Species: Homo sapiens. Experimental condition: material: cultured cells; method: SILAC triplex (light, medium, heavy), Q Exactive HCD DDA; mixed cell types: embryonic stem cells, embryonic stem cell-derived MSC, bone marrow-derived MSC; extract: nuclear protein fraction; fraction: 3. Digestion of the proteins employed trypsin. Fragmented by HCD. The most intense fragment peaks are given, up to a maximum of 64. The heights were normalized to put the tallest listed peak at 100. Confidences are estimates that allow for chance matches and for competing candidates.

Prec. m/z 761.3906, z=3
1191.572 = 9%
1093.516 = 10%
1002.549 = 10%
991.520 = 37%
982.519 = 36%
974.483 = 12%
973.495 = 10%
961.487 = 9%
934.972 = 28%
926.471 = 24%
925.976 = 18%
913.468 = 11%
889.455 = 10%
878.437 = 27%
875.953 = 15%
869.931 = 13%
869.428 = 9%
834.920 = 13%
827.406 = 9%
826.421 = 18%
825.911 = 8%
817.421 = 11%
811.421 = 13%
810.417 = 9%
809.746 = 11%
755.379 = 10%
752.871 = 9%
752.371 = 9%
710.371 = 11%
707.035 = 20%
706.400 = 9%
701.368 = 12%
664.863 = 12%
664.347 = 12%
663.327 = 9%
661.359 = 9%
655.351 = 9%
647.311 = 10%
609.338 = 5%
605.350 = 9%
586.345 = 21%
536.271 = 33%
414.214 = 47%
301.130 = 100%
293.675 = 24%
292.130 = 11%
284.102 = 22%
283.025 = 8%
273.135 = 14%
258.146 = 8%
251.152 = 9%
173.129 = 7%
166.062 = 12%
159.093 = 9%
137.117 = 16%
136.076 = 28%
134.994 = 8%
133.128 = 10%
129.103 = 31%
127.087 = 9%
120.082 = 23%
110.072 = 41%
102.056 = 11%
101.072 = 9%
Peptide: YHLLSPEDREELVDGTRPR
Conf.: fairly high, 90%
PTMs: none | Elemental formula: C98H156N30O33 | Monoisotopic mass: 2281.1451 Da | Precursor mass error: +2.1 ppm | Explained intensity: 54% | Observed mass: 2281.150 Da | Residues whose order the peaks leave open: P6-V13, G15-R19
Fragment annotation:
  102.056 E immonium
  110.072 H immonium
  136.076 Y immonium
  251.152 HL internal
  273.135 a2
  293.675 y5 2+
  301.130 b2
  414.214 b3
  586.345 y5
  655.351 y11-H2O 2+
  701.368 y6
  707.035 y18 3+
  755.379 precursor-H2O 3+
  825.911 y14-H2O 2+
  834.920 y14 2+
  869.428 y15-H2O 2+
  869.931 y15-NH3 2+
  878.437 y15 2+
  925.976 y16-H2O 2+
  926.471 y16-NH3 2+
  934.972 y16 2+
  982.519 y17-H2O 2+
  991.520 y17 2+